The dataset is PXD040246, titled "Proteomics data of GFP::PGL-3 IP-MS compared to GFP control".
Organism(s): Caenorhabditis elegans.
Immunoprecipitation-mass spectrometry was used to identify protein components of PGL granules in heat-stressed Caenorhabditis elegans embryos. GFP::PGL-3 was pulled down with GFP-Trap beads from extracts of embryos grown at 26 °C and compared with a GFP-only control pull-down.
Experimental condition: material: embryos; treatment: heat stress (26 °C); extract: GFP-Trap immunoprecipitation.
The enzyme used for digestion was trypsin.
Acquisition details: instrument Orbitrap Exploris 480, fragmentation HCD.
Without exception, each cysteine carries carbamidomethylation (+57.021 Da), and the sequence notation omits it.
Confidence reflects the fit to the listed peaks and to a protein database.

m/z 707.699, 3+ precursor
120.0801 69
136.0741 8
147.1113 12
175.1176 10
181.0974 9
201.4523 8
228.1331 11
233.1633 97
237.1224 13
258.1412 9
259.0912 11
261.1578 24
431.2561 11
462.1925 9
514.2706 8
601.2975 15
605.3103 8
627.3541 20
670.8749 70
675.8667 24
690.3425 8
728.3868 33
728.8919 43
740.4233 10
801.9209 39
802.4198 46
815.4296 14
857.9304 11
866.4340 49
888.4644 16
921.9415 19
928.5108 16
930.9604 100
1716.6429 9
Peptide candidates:
1. FIEEFDSPICGVTVVRPR, probable
Molecular formula: C95H149N25O28S
Monoisotopic mass: 2120.0725 Da
Matched intensity: 76%
Backbone bonds with an ion: 7 of 17
Neutral mass: 2120.075 Da
Fragment annotation: 120.0801 immonium F, 175.1176 y1, 233.1633 a2, 258.1412 GVT internal, 259.0912 EE internal, 261.1578 b2, 627.3541 y11²⁺, 670.8749 y12²⁺, 728.3868 y13²⁺, 728.8919 y13²⁺ iso1, 801.9209 y14²⁺, 802.4198 y14²⁺ iso1, 857.9304 y15-NH3²⁺, 866.4340 y15²⁺, 921.9415 y16-H2O²⁺, 930.9604 y16²⁺